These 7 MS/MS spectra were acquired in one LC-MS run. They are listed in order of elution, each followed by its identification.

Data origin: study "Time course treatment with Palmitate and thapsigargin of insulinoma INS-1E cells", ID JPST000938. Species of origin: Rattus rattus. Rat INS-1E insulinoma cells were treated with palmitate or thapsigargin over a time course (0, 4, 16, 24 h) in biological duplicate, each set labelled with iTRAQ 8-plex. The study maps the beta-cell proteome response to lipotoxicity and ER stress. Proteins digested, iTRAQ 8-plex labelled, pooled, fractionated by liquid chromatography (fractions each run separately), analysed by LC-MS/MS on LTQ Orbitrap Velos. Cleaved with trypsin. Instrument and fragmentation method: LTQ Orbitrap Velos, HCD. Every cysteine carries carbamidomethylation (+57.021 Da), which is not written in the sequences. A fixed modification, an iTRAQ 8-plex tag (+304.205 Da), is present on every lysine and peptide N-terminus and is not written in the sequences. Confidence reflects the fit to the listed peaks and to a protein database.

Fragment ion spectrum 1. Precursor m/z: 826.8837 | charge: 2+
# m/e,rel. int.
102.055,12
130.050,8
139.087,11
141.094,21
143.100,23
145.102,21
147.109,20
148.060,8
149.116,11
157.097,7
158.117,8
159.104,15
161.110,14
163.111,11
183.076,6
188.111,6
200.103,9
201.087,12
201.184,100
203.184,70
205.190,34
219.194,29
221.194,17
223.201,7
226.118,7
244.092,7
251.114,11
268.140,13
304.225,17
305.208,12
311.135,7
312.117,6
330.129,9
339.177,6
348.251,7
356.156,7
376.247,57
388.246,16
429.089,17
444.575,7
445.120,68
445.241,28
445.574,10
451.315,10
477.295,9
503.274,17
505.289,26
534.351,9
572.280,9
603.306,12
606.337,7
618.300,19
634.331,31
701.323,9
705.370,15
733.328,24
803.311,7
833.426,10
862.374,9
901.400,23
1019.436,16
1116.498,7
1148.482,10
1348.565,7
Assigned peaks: {"102.055": "E immonium", "130.050": "y(1)-H2O", "148.060": "y(1)", "305.208": "tag ion", "312.117": "internal EEA-H2O", "330.129": "internal EEA", "348.251": "a(1)", "376.247": "b(1)", "477.295": "a(2)", "505.289": "b(2)", "603.306": "b(8)²⁺", "606.337": "a(3)", "634.331": "b(3)", "705.370": "b(4)", "803.311": "y(7)-NH3", "833.426": "b(5)", "1019.436": "y(9)", "1148.482": "y(10)"}
Proposed peptides:
#1 AEEAQRTDNEGE (99%)
Modifications: only the fixed ones
Elemental formula: C58[13C]7H105N20[15N]O29
Precursor error: -3.9 ppm
Order taken from the database: R6-D8, N9-G11

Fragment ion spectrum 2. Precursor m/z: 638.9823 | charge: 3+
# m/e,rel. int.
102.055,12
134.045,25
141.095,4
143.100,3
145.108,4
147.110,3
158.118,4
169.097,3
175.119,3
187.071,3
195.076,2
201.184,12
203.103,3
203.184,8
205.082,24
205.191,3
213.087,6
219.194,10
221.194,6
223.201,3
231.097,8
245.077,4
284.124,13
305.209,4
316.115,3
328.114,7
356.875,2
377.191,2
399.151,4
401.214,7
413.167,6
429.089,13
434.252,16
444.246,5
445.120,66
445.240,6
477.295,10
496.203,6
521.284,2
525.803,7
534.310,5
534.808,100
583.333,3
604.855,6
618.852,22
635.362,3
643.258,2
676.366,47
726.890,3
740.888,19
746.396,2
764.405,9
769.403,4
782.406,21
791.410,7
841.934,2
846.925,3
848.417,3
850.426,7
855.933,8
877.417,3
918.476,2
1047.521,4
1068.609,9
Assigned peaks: {"102.055": "E immonium", "134.045": "y(1)", "169.097": "internal PA", "187.071": "y(2)-H2O", "203.103": "internal ET-CO", "205.082": "y(2)", "213.087": "internal DP", "231.097": "internal ET", "245.077": "internal DE", "284.124": "internal DPA", "305.209": "tag ion", "316.115": "y(3)-H2O", "399.151": "internal DPAD", "413.167": "internal PADE", "434.252": "b(1)", "477.295": "b(3)²⁺", "521.284": "b(2)", "525.803": "b(4)-H2O²⁺", "534.808": "b(4)²⁺", "583.333": "b(5)²⁺", "618.852": "b(6)²⁺", "635.362": "internal SKD", "643.258": "internal PADETE", "676.366": "b(7)²⁺", "740.888": "b(8)²⁺", "782.406": "b(9)-H2O²⁺", "791.410": "b(9)²⁺", "846.925": "b(10)-H2O²⁺", "855.933": "b(10)²⁺", "1068.609": "b(4)"}
Proposed peptides:
#1 ESKDPADETEAD (99%)
Modifications: only the fixed ones
Elemental formula: C65[13C]14H127N19[15N]2O33
Precursor error: -3.4 ppm
Order taken from the database: none

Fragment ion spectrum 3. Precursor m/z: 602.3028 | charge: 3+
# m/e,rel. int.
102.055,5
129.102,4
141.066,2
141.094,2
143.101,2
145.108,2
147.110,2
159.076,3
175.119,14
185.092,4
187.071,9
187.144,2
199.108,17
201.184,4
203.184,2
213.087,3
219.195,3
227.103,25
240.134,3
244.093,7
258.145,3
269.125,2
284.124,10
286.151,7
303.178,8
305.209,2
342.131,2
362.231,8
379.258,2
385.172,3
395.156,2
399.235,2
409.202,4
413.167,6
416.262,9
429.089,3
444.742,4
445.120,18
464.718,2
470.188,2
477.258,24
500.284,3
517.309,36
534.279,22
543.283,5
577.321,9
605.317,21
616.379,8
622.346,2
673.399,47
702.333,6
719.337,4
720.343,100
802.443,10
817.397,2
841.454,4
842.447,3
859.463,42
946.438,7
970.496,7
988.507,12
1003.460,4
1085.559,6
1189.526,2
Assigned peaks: {"102.055": "E immonium", "159.076": "internal AD-CO", "175.119": "y(1)", "185.092": "internal DP-CO", "187.071": "internal AD", "199.108": "internal PE-CO", "213.087": "internal DP", "227.103": "internal PE", "240.134": "internal GVT-H2O", "244.093": "internal DGA", "258.145": "internal GVT", "284.124": "internal ADP", "286.151": "y(2)-NH3", "303.178": "y(2)", "305.209": "tag ion", "342.131": "internal DPE", "362.231": "b(1)", "399.235": "y(3)-NH3", "413.167": "internal ADPE", "416.262": "y(3)", "470.188": "internal PEGEG", "477.258": "b(2)", "500.284": "y(4)-NH3", "517.309": "y(4)", "534.279": "b(3)", "543.283": "y(10)²⁺", "577.321": "a(4)", "605.317": "b(4)", "616.379": "y(5)", "673.399": "y(6)", "702.333": "b(5)-H2O", "720.343": "b(5)", "802.443": "y(7)", "817.397": "b(6)", "841.454": "y(8)-H2O", "842.447": "y(8)-H2O isotope", "859.463": "y(8)", "946.438": "b(7)", "970.496": "y(9)-H2O", "988.507": "y(9)", "1003.460": "b(8)", "1085.559": "y(10)", "1189.526": "b(10)"}
Proposed peptides:
#1 GDGADPEGEGVTLQR (99%)
Modifications: only the fixed ones
Elemental formula: C67[13C]7H121N22[15N]O29
Precursor error: -2.2 ppm
Order taken from the database: none

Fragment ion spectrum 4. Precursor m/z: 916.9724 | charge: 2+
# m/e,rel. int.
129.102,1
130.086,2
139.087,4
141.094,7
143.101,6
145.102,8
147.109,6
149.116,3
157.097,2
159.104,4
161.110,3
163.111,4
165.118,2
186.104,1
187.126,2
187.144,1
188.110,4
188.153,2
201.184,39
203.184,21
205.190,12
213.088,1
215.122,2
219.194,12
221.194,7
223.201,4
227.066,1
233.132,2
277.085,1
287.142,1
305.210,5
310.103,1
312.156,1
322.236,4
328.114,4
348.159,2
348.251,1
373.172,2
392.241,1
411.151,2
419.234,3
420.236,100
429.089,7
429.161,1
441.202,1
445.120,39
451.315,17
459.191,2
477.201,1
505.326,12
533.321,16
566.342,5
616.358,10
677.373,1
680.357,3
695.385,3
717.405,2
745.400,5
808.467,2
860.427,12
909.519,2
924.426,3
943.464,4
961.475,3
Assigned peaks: {"305.210": "tag ion", "392.241": "a(1)", "420.236": "b(1)", "451.315": "y(1)", "505.326": "a(2)", "533.321": "b(2)", "566.342": "y(2)", "616.358": "b(3)-CH4SO", "677.373": "y(3)-H2O", "680.357": "b(3)", "695.385": "y(3)", "745.400": "b(4)-CH4SO", "808.467": "y(4)", "860.427": "b(5)-CH4SO", "909.519": "y(5)", "924.426": "b(5)", "961.475": "b(6)-CH4SO"}
Proposed peptides:
#1 DIM[+15.9949]EDTIEDK (99%)
Modifications: oxidation on M3
Elemental formula: C63[13C]14H129N17[15N]2O29S
Precursor error: -1.8 ppm
Order taken from the database: E4-D5

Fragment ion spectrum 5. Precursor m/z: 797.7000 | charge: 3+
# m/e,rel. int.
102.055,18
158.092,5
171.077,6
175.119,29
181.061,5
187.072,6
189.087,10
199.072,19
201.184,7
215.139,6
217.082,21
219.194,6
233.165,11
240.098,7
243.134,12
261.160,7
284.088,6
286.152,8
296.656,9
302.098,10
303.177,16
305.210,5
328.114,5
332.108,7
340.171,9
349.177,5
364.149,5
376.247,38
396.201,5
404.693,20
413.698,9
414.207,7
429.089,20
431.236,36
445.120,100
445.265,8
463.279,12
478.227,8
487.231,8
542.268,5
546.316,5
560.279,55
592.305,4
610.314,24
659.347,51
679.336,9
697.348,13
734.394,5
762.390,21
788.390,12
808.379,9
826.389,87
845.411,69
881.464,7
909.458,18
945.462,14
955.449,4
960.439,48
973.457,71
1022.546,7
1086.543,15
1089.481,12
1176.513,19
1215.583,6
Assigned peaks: {"102.055": "E immonium", "158.092": "y(1)-NH3", "175.119": "y(1)", "187.072": "internal GE", "189.087": "internal SE-CO", "199.072": "internal SE-H2O", "215.139": "internal LE-CO", "217.082": "internal SE", "233.165": "internal FL-CO", "243.134": "internal LE", "261.160": "internal FL", "284.088": "internal EDG-H2O", "286.152": "y(2)-NH3", "302.098": "internal EDG", "303.177": "y(2)", "305.210": "tag ion", "332.108": "internal SED", "364.149": "internal SEF", "376.247": "b(1)", "414.207": "y(3)-NH3", "431.236": "y(3)", "463.279": "b(2)", "542.268": "y(4)-H2O", "546.316": "b(3)-CH4SO", "560.279": "y(4)", "592.305": "b(3)-H2O", "610.314": "b(3)", "659.347": "y(5)", "679.336": "b(4)-H2O", "697.348": "b(4)", "762.390": "b(5)-CH4SO", "788.390": "y(6)", "808.379": "b(5)-H2O", "826.389": "b(5)", "845.411": "y(7)", "909.458": "b(6)-CH4SO", "945.462": "a(6)", "955.449": "b(6)-H2O", "960.439": "y(8)", "973.457": "b(6)", "1022.546": "b(7)-CH4SO", "1086.543": "b(7)", "1089.481": "y(9)", "1176.513": "y(10)", "1215.583": "b(8)"}
Proposed peptides:
#1 ASM[+15.9949]SEFLESEDGEVEQQR (99%)
Modifications: oxidation on M3
Elemental formula: C91[13C]7H155N26[15N]O40S
Precursor error: -2.9 ppm
Order taken from the database: none

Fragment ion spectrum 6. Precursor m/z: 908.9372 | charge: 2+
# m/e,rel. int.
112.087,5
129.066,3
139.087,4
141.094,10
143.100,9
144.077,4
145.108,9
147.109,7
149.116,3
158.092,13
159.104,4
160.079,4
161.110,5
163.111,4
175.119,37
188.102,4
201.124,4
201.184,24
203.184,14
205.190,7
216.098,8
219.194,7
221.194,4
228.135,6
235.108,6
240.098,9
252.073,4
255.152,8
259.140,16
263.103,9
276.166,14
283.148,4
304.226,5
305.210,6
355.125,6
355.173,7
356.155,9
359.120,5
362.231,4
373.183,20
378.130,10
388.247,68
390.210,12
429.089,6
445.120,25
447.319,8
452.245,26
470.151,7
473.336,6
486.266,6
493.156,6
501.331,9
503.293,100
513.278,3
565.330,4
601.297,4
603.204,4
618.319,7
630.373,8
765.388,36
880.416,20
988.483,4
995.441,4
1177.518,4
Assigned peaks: {"112.087": "R-NH3 immonium", "158.092": "y(1)-NH3", "175.119": "y(1)", "188.102": "internal NT-CO", "216.098": "internal NT", "228.135": "internal IN", "235.108": "internal DF-CO", "259.140": "y(2)-NH3", "263.103": "internal DF", "276.166": "y(2)", "305.210": "tag ion", "359.120": "internal QDD", "373.183": "y(3)-NH3", "378.130": "internal DDF", "390.210": "y(3)", "452.245": "b(1)", "486.266": "y(4)-NH3", "493.156": "internal DDFD", "501.331": "b(2)-CH4SO", "503.293": "y(4)", "565.330": "b(2)", "601.297": "y(5)-NH3", "618.319": "y(5)", "630.373": "b(3)-CH4SO", "765.388": "y(6)", "880.416": "y(7)", "988.483": "b(6)-CH4SO", "995.441": "y(8)"}
Proposed peptides:
#1 M[+15.9949]IEQDDFDINTR (99%)
Modifications: oxidation on M1
Elemental formula: C69[13C]7H121N20[15N]O28S
Precursor error: -1.0 ppm
Order taken from the database: E3-Q4

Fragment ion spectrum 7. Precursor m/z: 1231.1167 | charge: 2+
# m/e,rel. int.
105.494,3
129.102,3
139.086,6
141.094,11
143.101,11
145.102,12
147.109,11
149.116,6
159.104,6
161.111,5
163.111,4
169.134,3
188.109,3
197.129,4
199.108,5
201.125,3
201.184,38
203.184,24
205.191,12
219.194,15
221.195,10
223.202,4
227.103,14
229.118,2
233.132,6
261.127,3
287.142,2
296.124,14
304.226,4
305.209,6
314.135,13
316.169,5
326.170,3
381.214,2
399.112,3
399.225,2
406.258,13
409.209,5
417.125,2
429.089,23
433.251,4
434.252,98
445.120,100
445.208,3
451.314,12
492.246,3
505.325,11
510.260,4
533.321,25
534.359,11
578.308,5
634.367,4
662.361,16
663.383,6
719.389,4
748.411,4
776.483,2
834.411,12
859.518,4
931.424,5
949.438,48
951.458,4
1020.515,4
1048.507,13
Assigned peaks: {"296.124": "internal PES-H2O", "305.209": "tag ion", "314.135": "internal PES", "326.170": "internal VPE", "406.258": "a(1)", "417.125": "internal EGDD", "434.252": "b(1)", "451.314": "y(1)", "505.325": "a(2)", "533.321": "b(2)", "534.359": "y(2)-CH4SO", "634.367": "a(3)", "662.361": "b(3)", "719.389": "b(4)", "776.483": "y(4)-CH4SO", "834.411": "b(5)", "931.424": "b(6)-H2O", "949.438": "b(6)", "1020.515": "a(7)", "1048.507": "b(7)"}
Proposed peptides:
#1 EVEGDDVPESIM[+15.9949]LEM[+15.9949]K (99%)
Modifications: oxidation on M12 and oxidation on M15
Elemental formula: C90[13C]14H173N23[15N]2O38S2
Precursor error: -1.5 ppm
Order taken from the database: P8-M15